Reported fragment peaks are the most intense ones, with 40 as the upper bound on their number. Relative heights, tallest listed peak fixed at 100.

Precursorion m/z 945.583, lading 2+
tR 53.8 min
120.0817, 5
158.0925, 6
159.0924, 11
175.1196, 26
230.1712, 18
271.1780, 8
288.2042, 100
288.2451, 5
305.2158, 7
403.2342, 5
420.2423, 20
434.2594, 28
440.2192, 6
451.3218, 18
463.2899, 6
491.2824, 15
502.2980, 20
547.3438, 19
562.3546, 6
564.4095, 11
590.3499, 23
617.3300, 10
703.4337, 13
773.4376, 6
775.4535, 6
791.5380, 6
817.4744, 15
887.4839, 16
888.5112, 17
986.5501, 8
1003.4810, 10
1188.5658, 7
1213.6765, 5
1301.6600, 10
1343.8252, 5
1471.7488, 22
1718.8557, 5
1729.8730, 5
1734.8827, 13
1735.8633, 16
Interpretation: [TMTpro]-ELPENVINILK[TMTpro]
Estimated confidence: secure, 99%
PTMs: a TMTpro tag on the N-terminus and a TMTpro tag on K11
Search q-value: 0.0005
Order not shown by the fragments: P3-E4
Identified fragments:
  305.22 cleaved tag
  434.26 b1
  440.22 int. PENV
  451.32 y1
  547.34 b2
  564.41 y2
  773.44 b4
  791.54 y4
  887.48 b5
  986.55 b6
  1213.68 b8
  1343.83 y9

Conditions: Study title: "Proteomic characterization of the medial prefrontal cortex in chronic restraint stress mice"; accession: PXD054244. The sample analysed here came from Mus musculus. Proteolytic enzyme: trypsin. Instrument for these spectra: Orbitrap Fusion Lumos.